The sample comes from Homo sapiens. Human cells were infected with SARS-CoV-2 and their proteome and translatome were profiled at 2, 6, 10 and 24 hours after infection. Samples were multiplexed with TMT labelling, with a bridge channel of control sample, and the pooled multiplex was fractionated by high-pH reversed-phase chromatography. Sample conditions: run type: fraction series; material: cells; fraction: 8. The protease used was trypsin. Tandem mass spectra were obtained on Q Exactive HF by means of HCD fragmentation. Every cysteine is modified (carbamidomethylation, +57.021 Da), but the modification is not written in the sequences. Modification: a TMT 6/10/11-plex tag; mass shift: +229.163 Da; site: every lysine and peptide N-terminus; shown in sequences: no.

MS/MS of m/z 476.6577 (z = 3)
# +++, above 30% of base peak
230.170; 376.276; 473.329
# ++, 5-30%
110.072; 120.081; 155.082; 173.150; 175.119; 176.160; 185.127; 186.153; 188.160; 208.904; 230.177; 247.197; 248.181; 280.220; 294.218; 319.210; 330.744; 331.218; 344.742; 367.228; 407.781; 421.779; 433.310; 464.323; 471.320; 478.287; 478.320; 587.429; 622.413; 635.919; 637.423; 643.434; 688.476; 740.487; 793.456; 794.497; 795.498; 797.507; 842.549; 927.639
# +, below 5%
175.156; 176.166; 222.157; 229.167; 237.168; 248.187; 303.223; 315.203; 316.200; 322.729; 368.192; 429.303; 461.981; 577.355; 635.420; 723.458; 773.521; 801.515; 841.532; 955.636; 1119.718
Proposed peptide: KTPGLPK
Confidence: 0.99
Modifications: only the fixed ones | Monoisotopic mass: 1426.9480 Da | Matched intensity: 44% | Bond coverage: 6 of 6
What each peak is:
| m/z | ion |
|---|---|
| 376.28 | y1 |
| 473.33 | y2 |
| 237.17 | y2++ |
| 643.43 | y4 |
| 740.49 | y5 |
| 841.53 | y6 |
| 587.43 | b1 |
| 294.22 | b1++ |
| 688.48 | b2 |
| 344.74 | b2++ |
| 842.55 | b4 |
| 421.78 | b4++ |
| 955.64 | b5 |
| 478.32 | b5++ |
| 723.46 | y5-NH3 |
| 927.64 | a5 |
| 230.17 | intact tag |